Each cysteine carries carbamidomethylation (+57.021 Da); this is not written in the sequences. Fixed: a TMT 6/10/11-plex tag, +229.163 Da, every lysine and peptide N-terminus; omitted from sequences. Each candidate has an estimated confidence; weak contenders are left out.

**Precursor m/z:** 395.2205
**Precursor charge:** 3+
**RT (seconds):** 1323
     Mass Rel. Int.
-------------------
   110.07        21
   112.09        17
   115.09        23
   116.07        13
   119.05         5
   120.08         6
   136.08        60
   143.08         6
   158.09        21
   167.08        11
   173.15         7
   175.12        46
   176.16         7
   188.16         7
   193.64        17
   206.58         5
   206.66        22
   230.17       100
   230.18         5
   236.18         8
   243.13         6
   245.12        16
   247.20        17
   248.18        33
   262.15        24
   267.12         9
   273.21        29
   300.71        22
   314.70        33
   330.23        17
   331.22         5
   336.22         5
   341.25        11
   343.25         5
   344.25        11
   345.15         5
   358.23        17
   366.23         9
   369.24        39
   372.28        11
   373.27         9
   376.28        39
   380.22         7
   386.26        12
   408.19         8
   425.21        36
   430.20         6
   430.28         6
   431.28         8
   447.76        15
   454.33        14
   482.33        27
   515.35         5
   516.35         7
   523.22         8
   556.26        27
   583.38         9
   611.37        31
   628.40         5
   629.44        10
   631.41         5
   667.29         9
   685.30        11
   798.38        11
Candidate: RLEMYSR
Match confidence: 0.99
Elemental formula: C48[13C]4H87N14[15N]O14S; Calculated monoisotopic mass: 1182.6382 Da; Species: Homo sapiens; Observed mass: 1182.640 Da; Order not shown by the fragments: none
Annotation: 112.09 [imm R-NH3]; 136.08 [imm Y]; 158.09 [y1-NH3]; 175.12 [y1]; 193.64 [b1++]; 230.17 [cleaved tag]; 245.12 [y2-NH3]; 262.15 [y2]; 314.70 [b3++]; 380.22 [b4++]; 408.19 [y3-NH3]; 425.21 [y3]; 482.33 [b2-NH3]; 556.26 [y4]; 611.37 [b3-NH3]; 628.40 [b3]; 667.29 [y5-H2O]; 685.30 [y5]; 798.38 [y6]

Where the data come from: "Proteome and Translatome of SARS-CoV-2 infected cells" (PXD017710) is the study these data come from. The sample was prepared from Homo sapiens. Recorded for this sample: run type: fraction series; material: cells; fraction: 4. The enzyme used for digestion was trypsin. Data were collected with HCD fragmentation on Q Exactive HF.